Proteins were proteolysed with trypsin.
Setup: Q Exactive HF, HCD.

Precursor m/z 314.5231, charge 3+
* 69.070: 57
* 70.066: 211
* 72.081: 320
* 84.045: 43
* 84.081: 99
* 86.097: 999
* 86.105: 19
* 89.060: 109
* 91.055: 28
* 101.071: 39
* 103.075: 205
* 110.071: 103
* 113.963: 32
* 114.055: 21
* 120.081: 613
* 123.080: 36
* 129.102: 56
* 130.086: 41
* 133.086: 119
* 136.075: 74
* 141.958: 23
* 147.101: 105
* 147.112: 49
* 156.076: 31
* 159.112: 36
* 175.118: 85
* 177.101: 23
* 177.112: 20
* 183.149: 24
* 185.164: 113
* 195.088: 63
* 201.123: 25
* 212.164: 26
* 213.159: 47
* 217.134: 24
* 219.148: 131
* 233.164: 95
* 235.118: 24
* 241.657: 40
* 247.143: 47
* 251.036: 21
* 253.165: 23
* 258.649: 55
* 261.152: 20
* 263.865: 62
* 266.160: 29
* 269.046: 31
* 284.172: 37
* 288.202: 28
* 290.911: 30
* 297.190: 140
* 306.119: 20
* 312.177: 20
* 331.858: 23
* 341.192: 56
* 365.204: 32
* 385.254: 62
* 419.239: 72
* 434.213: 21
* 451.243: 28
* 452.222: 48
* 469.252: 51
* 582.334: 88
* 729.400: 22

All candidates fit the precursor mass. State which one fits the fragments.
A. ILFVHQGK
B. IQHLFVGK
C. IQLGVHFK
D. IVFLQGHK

IVFLQGHK (D). b and y ions matched to peaks: 2 for A, 1 for B, 1 for C and 8 for D.

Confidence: very high
Labelled peaks:
* 72.081 = immonium V
* 84.045 = immonium Q-NH3
* 84.081 = immonium K-NH3
* 86.097 = immonium L/I
* 101.071 = immonium Q
* 110.071 = immonium H
* 120.081 = immonium F
* 129.102 = y1-H2O
* 130.086 = y1-NH3
* 147.112 = y1
* 185.164 = a2
* 195.088 = int(GH)
* 213.159 = b2
* 219.148 = int(VF-CO)
* 247.143 = int(VF)
* 266.160 = y2-H2O
* 284.172 = y2
* 341.192 = y3
* 365.204 = y6^2
* 451.243 = y4-H2O
* 452.222 = y4-NH3
* 469.252 = y4
* 582.334 = y5
* 729.400 = y6